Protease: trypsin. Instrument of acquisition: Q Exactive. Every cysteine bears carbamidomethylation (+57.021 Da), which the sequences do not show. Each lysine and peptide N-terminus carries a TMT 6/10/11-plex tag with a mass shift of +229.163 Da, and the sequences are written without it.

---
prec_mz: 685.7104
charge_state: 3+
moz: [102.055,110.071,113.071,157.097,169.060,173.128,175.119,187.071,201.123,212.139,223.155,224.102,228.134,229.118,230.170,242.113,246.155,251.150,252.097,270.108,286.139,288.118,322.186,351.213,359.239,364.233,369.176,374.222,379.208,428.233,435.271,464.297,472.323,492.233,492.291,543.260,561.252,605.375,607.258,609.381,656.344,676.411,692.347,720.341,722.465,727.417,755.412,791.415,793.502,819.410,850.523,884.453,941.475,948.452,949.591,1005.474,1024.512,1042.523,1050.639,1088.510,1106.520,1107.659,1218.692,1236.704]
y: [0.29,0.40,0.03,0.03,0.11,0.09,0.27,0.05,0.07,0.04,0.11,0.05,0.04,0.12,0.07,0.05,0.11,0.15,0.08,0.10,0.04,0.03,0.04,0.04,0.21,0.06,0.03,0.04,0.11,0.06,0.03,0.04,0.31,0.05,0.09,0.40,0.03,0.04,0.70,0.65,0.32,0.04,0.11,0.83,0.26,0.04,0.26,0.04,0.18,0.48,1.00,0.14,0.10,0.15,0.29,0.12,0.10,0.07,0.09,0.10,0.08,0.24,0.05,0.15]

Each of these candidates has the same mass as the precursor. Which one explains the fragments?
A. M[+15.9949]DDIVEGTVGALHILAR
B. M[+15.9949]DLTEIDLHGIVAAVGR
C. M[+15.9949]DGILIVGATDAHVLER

A (M[+15.9949]DDIVEGTVGALHILAR).

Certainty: very strong
What each peak is:
850.523  y8
720.341  b4
607.258  b3
609.381  y5
819.410  b5
543.260  b3-64
110.071  imm. H
656.344  b4-64
472.323  y4
102.055  imm. E
949.591  y9
175.119  y1
755.412  b5-64
722.465  y6
1107.659  y11
359.239  y3
793.502  y7
948.452  b6
251.150  int. LH
1236.704  y12
884.453  b6-64
229.118  int. DI
1005.474  b7
379.208  int. GALH
246.155  y2
223.155  int. LH-28
169.060  int. EG-18
692.347  a4
941.475  b7-64
1088.510  b8-18
270.108  int. EGT-18
1050.639  y10
173.128  int. TV-28
1106.520  b8
1042.523  b8-64
201.123  int. TV
230.170  whole tag
364.233  int. LHI
428.233  b2-64
187.071  int. EG
492.233  b2
1218.692  y12-18
322.186  int. ALH
286.139  int. VEG
228.134  int. VGA
791.415  a5
157.097  int. VG
288.118  int. EGT
435.271  int. ALHI